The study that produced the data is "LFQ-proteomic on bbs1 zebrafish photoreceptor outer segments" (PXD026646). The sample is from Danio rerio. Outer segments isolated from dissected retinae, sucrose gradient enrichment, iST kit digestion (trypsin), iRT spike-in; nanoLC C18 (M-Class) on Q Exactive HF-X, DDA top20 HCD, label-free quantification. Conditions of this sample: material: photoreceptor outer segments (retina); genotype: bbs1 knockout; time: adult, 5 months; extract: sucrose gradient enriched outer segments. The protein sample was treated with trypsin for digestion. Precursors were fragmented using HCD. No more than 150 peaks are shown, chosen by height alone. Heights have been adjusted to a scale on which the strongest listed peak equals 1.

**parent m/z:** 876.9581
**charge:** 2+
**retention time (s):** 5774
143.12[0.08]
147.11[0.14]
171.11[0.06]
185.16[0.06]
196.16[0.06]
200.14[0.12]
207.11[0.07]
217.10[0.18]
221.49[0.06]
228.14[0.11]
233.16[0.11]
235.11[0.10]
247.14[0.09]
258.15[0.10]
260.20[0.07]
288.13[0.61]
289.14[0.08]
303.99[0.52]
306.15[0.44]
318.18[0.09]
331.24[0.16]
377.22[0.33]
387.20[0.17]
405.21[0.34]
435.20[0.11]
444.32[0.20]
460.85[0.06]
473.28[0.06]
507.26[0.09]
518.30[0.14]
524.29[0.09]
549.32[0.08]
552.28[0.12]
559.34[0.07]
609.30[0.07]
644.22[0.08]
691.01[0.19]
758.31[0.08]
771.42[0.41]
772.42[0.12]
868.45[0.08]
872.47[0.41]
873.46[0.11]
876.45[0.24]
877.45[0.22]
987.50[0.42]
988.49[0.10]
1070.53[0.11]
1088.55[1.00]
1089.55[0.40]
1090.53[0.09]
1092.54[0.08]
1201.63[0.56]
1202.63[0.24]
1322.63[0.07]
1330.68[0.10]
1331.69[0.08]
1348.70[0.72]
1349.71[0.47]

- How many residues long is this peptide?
  The peptide is 16 residues long.

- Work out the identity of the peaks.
  y1 147.11, y2 260.20, y3 331.24, y4 444.32, y5 559.34, y7 771.42, y8 872.47, y9 987.50, y10 1088.55, y11 1201.63, y12 1348.70, b2 235.11, b3 306.15, b4 405.21, b5 552.28, y10-H2O 1070.53, y12-H2O 1330.68, b2-H2O 217.10, b3-H2O 288.13, b4-H2O 387.20, a2 207.11, a4 377.22, a5 524.29, precursor-NH3^2 868.45, internal-AV-CO 143.12, internal-AV 171.11, internal-VF 247.14, internal-SAV 258.15, internal-AVF 318.18, b3-H2O isotope 289.14, y7 isotope 772.42, y10 isotope 1089.55, y11 isotope 1202.63, y12-H2O isotope 1331.69, y12 isotope 1349.71

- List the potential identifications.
  FSAVFLTDTPDDIALK, near certain, 99%